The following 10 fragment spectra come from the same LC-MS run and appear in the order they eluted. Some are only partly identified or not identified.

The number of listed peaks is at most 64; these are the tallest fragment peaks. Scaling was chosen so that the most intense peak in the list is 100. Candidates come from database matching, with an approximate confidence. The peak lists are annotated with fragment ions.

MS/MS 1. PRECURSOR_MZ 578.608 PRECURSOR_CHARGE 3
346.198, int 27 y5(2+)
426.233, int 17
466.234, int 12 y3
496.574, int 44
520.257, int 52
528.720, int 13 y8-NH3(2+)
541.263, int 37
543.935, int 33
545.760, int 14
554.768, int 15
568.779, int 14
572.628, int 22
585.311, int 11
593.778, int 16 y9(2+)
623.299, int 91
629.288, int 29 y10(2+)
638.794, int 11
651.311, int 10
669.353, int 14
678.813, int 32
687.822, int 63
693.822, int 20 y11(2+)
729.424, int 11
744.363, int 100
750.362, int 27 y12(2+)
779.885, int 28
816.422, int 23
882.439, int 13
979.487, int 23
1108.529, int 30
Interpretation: AYIEALNEDPKQYR with an aluminium ion in place of three protons (+23.958 Da) (unlocalised) (40%)
Measured neutral mass: 1732.802 Da

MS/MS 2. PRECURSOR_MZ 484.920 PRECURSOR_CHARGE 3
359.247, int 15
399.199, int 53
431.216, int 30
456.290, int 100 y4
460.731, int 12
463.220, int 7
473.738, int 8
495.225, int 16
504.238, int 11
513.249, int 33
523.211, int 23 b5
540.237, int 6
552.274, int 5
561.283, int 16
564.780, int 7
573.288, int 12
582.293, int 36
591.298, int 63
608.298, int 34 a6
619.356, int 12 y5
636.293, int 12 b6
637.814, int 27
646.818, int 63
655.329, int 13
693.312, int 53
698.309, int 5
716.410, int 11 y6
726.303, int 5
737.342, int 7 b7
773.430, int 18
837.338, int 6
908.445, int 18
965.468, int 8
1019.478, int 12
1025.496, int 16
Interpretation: VQGVDITPYPIAR with an aluminium ion in place of three protons (+23.958 Da); the site is not settled (90%)
Measured neutral mass: 1451.738 Da

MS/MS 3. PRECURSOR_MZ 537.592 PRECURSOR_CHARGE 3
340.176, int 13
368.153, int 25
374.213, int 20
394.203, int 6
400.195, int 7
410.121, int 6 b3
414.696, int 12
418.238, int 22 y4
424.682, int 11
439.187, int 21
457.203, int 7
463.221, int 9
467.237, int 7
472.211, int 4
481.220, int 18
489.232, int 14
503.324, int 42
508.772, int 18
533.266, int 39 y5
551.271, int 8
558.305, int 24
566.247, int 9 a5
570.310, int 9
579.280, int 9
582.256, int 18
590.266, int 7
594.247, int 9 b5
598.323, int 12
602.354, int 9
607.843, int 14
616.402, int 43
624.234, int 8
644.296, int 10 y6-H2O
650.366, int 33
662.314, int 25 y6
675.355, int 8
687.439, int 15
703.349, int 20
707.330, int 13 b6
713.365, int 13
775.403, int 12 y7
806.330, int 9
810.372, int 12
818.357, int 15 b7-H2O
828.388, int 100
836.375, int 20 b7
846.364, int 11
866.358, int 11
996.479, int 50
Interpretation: EQQALLELEDTAAR with an aluminium ion in place of three protons (+23.958 Da); the site is not settled (90%)
Measured neutral mass: 1609.754 Da

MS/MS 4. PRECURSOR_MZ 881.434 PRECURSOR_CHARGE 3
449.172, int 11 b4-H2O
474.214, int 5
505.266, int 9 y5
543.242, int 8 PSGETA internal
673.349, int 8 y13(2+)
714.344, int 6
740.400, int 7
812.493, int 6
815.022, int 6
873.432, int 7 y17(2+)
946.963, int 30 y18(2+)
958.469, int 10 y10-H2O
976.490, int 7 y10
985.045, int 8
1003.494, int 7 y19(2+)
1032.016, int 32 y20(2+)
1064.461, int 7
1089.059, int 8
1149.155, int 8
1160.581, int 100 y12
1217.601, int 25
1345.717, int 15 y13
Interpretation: YDSTLGIFDADVK(cam)PSGETAISVDGK (30%)
Measured neutral mass: 2641.280 Da

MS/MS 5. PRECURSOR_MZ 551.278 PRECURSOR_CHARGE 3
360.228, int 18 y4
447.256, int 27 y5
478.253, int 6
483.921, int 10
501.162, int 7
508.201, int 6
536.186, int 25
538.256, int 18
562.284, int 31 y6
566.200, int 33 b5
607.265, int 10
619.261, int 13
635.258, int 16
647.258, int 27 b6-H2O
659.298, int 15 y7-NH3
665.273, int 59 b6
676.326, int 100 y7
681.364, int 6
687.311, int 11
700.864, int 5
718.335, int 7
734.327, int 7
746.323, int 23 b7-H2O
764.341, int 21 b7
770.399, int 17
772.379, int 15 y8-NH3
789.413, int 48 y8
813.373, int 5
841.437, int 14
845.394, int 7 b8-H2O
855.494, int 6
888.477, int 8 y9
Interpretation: DSPLEVVVLNDSGGVK with an aluminium ion in place of three protons (+23.958 Da) (unlocalised) (90%)
Measured neutral mass: 1650.812 Da

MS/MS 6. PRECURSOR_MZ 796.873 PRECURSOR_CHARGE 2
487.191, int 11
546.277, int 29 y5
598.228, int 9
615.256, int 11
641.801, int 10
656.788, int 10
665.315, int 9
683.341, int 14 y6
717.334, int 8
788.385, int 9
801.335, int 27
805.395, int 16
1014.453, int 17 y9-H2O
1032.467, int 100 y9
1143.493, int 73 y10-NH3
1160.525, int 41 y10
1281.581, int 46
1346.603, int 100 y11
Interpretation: FVWQSFDHPTDTL (90%)
Mods: none
Measured neutral mass: 1591.731 Da
Order not fixed by the main ion series: F1-V2, S5-D7, P9-L13

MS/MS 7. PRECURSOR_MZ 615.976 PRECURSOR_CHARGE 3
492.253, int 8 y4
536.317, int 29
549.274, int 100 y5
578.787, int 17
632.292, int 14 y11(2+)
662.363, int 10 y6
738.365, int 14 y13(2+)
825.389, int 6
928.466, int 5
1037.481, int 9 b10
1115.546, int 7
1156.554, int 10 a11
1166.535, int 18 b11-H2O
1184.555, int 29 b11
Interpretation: GAELVLFPEGFIGGYPR with an aluminium ion in place of three protons (+23.958 Da); the site is not settled (40%)
Measured neutral mass: 1844.906 Da

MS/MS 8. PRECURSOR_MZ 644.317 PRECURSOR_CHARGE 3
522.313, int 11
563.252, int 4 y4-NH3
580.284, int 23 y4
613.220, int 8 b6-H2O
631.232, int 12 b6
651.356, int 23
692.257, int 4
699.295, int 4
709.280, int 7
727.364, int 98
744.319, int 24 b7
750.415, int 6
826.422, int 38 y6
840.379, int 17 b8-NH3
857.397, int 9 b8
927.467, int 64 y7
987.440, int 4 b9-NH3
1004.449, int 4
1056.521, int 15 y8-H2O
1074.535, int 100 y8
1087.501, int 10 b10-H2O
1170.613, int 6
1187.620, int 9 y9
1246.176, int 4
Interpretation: NTDGENLLFTVFNQYR (90%)
Mods: none
Measured neutral mass: 1929.929 Da
Order not fixed by the main ion series: N1-N6, V11-F12, N13-R16

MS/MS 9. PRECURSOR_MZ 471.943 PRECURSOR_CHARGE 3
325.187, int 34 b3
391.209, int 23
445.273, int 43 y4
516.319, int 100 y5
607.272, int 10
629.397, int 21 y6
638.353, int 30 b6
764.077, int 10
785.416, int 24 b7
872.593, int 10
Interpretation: PNILAEFIAGQLK (90%)
Mods: none
Protein: Small ribosomal subunit protein uS3c (rps3, P56798)
Organism: Arabidopsis thaliana
Measured neutral mass: 1412.807 Da
Order not fixed by the main ion series: P1-I3, L4-E6, G10-K13

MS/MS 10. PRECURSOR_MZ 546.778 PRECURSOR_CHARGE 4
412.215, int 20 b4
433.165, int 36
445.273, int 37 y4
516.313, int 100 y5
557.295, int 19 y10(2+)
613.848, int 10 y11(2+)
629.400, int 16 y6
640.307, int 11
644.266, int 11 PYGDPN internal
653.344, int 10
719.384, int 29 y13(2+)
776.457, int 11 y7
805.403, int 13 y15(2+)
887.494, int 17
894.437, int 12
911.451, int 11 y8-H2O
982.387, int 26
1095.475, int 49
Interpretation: ISNPYGDPNILAEFIAGQLK, carrying an aluminium ion in place of three protons (+23.958 Da) at an undetermined site (40%)
Measured neutral mass: 2183.083 Da

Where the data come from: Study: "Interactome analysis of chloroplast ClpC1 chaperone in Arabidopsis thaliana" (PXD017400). organism=Arabidopsis thaliana. The sample: material: rosette leaf, StrepTactin affinity eluate. Protein digestion was performed with trypsin. The measurements were made on Q Exactive.